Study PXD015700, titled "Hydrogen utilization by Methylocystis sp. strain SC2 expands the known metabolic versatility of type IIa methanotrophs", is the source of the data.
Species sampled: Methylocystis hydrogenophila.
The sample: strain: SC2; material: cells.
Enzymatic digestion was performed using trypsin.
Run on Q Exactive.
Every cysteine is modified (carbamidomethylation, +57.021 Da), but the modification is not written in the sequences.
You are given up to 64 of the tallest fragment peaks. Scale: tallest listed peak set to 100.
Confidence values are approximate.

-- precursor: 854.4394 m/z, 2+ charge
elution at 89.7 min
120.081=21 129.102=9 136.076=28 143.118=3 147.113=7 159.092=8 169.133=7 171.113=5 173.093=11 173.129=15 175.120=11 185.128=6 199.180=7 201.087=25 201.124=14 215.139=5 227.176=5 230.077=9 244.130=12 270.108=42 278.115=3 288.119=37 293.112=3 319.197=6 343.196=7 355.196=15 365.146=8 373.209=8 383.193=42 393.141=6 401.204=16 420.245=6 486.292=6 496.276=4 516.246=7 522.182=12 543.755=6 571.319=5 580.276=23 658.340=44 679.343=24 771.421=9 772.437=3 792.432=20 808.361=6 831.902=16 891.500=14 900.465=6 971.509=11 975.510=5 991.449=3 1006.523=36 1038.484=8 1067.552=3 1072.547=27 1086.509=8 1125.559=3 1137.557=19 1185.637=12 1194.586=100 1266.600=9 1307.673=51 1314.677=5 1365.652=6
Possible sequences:
1. AESILGMDVIVCTTAK (99%)
Modified residues: only the fixed ones
Chemical formula: C72H126N18O25S2
Backbone bonds with an ion: 13 of 15
Observed mass: 1706.864 Da
Order not shown by the fragments: A1-E2, T14-A15
Ions assigned: 1194.586 (y11), 1307.673 (y12), 270.108 (b3-H2O), 383.193 (b4-H2O), 288.119 (b3), 1006.523 (y9), 201.087 (b2), 679.343 (y6), 580.276 (y5), 792.432 (y7), 1137.557 (y10), 401.204 (b4), 201.124 (y2-NH3), 891.500 (y8), 173.093 (a2), 129.102 (y1-H2O), 373.209 (a4), 199.180 (int(IL-CO)), 147.113 (y1), 420.245 (y4), 319.197 (y3), 171.113 (int(LG)), 227.176 (int(IL)), 496.276 (b5-H2O), 143.118 (int(LG-CO))